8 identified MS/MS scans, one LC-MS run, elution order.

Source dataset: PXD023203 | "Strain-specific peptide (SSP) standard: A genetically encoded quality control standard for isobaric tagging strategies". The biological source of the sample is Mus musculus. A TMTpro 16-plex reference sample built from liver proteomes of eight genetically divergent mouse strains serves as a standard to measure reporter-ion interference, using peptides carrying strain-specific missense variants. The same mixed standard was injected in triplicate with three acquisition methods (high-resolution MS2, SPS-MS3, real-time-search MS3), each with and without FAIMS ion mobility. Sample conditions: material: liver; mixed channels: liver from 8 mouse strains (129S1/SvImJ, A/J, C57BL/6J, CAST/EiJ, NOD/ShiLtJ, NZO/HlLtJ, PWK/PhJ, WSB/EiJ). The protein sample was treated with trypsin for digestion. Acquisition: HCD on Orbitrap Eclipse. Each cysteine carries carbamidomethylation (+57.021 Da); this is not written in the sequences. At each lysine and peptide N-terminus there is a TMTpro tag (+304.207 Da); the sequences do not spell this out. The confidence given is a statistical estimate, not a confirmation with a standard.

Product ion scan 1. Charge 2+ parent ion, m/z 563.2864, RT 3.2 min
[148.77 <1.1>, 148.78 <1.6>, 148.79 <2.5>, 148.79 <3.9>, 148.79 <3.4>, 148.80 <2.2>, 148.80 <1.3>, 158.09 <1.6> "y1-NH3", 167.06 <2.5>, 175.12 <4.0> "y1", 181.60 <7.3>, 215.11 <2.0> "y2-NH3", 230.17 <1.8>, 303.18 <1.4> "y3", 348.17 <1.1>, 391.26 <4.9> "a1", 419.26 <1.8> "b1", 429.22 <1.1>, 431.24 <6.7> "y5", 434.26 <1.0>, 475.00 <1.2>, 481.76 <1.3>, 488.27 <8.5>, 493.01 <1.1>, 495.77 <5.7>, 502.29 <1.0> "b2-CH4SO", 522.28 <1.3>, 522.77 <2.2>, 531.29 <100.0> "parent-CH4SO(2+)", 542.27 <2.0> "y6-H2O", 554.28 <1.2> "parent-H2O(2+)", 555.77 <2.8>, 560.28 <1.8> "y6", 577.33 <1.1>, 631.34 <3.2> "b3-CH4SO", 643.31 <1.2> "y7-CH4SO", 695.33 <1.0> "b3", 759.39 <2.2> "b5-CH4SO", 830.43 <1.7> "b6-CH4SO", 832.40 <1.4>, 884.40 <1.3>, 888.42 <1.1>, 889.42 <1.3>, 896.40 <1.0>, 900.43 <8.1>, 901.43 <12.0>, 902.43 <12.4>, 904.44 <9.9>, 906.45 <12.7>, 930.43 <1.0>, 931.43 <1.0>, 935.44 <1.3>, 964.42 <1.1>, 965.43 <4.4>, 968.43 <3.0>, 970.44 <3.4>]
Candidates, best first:
  NM[Oxidation]EAGAGR [highly likely, 90%]
Bond coverage: 5 of 7
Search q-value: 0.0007
Neutral mass: 1124.558 Da

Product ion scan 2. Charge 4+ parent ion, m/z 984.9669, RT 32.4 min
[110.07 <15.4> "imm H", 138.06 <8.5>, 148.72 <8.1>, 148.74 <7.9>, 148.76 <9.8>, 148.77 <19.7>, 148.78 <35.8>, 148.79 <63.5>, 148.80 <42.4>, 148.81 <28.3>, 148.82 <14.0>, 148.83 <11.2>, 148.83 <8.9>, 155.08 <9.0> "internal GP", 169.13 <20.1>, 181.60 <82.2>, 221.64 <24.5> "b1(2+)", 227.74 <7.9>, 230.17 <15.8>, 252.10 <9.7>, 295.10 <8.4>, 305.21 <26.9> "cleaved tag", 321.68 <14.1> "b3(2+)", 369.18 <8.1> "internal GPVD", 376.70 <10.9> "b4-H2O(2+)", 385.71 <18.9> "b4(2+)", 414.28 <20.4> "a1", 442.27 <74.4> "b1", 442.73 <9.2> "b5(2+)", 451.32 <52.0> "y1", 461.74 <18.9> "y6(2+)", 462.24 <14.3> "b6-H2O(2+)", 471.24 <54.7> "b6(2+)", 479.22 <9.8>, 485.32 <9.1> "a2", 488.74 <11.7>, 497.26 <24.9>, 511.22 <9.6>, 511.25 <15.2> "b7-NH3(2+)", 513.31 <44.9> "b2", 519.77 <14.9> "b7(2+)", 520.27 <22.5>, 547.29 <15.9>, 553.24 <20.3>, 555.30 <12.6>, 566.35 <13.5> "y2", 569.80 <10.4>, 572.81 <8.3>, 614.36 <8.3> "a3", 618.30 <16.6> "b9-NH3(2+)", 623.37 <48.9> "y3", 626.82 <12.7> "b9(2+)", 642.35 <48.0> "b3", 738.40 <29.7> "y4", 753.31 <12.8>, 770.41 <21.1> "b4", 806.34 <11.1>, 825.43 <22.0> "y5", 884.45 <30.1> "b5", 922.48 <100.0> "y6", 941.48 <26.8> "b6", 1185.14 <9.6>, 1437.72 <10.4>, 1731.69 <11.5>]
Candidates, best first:
  HAEQNGPVDGQGDNPGSQAAEHGADTAVPSDGDK [highly likely, 90%]
Bond coverage: 14 of 33
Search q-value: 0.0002
Neutral mass: 3935.838 Da

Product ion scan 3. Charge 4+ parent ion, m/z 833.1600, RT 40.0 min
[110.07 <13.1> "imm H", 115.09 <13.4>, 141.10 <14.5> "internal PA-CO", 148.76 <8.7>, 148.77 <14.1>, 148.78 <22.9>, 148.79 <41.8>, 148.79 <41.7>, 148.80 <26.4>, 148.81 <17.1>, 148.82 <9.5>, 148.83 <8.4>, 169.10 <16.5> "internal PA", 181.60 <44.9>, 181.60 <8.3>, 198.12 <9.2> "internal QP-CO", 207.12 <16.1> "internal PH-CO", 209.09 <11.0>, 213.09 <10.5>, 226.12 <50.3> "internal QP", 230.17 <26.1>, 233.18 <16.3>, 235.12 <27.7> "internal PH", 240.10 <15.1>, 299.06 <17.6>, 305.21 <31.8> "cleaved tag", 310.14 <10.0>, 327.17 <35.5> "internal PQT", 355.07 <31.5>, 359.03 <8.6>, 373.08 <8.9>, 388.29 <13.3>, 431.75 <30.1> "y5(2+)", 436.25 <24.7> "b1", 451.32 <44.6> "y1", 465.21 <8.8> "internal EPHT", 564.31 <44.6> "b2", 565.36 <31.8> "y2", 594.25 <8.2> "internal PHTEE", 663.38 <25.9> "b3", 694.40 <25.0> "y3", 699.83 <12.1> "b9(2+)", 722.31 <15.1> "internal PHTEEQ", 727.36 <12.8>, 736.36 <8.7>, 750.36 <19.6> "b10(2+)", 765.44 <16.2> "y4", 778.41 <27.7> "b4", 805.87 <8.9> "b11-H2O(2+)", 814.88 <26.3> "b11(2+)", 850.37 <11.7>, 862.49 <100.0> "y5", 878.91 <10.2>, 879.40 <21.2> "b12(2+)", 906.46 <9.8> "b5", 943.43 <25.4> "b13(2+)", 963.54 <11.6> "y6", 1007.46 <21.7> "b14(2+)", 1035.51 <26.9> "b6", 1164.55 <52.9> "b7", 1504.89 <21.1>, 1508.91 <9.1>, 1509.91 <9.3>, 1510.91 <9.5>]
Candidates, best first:
  MQVDQEEPHTEEQQQPQTPAENK [almost certain, 99%]
Bond coverage: 19 of 22
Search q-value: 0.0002
Neutral mass: 3328.611 Da

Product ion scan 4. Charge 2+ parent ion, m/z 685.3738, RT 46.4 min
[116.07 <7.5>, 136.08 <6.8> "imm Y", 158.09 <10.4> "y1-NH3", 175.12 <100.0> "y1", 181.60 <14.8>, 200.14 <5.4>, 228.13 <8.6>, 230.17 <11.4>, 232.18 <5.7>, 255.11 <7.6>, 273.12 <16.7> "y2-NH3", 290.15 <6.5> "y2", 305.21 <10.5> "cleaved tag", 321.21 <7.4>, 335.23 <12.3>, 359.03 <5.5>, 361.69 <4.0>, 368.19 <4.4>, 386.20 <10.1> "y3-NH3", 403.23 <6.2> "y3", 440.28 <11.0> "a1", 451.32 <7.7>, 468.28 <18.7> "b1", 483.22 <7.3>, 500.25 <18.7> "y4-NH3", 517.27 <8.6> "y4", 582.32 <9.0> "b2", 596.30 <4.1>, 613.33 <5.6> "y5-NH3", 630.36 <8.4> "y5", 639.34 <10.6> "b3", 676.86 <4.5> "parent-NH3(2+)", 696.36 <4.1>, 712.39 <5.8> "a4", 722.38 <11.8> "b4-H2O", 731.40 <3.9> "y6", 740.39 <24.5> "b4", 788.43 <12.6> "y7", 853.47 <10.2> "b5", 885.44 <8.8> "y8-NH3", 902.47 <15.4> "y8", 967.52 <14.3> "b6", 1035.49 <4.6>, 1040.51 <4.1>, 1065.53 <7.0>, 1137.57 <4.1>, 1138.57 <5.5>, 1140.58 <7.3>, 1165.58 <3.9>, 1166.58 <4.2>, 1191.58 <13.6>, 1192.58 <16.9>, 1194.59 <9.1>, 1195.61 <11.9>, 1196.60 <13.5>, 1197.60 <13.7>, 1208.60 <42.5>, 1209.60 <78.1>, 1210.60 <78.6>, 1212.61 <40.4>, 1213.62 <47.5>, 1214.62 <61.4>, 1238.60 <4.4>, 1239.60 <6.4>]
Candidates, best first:
  YNGTLNLDR [almost certain, 99%]
Bond coverage: 8 of 8
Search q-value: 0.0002
Neutral mass: 1368.733 Da

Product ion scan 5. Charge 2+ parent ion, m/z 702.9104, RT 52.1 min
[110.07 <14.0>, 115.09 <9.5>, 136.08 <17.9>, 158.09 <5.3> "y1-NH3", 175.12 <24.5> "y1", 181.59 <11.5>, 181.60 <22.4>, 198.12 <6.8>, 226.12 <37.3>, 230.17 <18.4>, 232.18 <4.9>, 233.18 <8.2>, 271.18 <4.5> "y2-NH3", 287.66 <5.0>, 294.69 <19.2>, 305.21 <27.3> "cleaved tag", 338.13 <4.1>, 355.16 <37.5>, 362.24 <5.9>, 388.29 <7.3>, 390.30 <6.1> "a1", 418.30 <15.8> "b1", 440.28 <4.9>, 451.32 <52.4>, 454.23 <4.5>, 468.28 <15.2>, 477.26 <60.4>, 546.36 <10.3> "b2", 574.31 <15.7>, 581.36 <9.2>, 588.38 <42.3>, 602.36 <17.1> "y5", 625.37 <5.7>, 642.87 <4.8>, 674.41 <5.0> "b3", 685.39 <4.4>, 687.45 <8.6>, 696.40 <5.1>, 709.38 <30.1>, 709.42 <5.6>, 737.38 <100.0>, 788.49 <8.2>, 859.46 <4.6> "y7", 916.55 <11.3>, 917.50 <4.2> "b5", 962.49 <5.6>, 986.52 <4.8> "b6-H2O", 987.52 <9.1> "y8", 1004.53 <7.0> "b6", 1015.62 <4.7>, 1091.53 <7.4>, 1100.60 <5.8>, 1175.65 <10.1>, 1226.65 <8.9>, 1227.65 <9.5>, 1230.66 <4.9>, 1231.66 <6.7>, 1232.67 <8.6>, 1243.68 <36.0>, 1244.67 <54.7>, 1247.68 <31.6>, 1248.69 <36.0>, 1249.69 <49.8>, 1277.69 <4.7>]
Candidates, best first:
  LQQENSILR [highly likely, 90%]
Bond coverage: 7 of 8
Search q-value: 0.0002
Neutral mass: 1403.806 Da
Another precursor seems to contribute: GDPYPQEVGATVHK, charge 3, m/z 702.72; its peaks: y1 451.32, b2 477.26, b3 574.31, y2 588.38, y3 687.45, b4 737.38, y4 788.49, y6 916.55, b6 962.49, y7 1015.62, b7 1091.53

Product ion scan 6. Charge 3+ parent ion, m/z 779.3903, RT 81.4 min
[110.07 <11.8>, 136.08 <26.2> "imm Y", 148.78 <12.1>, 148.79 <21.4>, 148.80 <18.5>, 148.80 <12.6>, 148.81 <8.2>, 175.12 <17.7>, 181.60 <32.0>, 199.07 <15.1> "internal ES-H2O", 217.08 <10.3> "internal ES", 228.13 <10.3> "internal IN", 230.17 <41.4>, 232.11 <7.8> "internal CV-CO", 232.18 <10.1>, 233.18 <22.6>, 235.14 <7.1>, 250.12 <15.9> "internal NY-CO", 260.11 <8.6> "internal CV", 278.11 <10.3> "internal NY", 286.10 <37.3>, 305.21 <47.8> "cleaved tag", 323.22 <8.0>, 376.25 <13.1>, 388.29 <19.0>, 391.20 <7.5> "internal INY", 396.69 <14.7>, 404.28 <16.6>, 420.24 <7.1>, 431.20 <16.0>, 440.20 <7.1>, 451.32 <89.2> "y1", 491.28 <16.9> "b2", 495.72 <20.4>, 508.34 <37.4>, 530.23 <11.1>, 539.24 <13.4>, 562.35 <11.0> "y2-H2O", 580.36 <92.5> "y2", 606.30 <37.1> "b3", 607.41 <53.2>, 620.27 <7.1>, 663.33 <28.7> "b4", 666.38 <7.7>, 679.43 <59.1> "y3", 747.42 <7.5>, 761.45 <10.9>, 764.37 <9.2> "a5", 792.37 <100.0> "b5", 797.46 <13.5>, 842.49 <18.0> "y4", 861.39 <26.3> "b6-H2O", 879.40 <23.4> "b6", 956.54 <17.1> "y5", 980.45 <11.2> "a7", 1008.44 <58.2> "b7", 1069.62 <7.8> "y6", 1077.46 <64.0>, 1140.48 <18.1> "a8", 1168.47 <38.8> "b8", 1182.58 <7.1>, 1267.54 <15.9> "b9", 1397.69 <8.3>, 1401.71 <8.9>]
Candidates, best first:
  GEDGESECVINYVEK [almost certain, 99%]
Bond coverage: 13 of 14
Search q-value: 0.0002
Neutral mass: 2335.149 Da

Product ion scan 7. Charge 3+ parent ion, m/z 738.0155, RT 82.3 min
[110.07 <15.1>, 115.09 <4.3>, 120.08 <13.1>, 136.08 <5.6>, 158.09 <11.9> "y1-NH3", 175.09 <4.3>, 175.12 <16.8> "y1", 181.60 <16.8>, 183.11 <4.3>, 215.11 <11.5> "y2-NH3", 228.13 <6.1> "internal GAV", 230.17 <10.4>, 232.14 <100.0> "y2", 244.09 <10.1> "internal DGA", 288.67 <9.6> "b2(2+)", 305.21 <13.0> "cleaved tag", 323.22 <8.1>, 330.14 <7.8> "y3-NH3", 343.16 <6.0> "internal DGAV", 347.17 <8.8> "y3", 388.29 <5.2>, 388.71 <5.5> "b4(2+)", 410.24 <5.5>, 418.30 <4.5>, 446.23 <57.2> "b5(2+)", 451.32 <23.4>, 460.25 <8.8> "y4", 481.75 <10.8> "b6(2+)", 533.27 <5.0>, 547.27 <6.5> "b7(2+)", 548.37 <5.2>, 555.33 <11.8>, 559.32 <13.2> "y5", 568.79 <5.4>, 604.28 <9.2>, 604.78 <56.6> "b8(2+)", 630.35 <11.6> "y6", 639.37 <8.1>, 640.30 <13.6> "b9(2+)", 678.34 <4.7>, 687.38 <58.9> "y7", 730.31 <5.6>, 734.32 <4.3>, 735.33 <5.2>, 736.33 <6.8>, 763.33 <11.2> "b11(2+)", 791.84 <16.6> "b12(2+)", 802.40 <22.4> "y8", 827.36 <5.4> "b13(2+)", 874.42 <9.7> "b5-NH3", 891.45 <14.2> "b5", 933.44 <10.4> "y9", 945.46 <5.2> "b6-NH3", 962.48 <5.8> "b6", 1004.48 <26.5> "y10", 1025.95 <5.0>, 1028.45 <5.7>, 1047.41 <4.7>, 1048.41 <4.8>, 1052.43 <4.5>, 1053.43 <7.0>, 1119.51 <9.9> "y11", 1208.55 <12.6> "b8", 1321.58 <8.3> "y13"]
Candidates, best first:
  RDAEDAMDAMDGAVLDGR [almost certain, 99%]
Bond coverage: 15 of 17
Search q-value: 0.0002
Neutral mass: 2211.025 Da

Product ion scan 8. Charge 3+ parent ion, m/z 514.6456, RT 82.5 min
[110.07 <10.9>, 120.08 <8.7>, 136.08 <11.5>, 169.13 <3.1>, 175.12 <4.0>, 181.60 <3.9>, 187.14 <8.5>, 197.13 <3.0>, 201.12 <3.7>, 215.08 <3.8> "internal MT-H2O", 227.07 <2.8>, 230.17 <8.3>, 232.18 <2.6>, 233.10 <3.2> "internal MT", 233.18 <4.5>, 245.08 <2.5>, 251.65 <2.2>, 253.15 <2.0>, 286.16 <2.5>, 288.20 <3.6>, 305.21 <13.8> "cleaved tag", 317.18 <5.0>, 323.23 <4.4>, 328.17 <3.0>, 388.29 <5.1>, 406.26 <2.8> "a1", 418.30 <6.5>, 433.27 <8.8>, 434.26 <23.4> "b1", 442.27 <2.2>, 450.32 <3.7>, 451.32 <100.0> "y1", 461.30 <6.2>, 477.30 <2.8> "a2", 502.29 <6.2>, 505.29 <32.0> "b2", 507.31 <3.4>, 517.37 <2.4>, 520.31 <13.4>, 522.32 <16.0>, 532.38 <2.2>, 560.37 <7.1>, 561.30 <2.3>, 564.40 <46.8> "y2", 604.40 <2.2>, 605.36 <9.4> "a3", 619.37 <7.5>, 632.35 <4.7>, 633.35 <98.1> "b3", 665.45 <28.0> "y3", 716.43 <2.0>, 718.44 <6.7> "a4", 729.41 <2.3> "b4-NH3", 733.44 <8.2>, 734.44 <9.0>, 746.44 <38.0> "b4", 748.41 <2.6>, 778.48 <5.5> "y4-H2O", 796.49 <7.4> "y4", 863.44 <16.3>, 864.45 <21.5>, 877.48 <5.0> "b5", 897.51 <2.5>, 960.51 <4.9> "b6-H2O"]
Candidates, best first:
  EAQLMTLK [almost certain, 99%]
Bond coverage: 7 of 7
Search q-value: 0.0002
Neutral mass: 1540.915 Da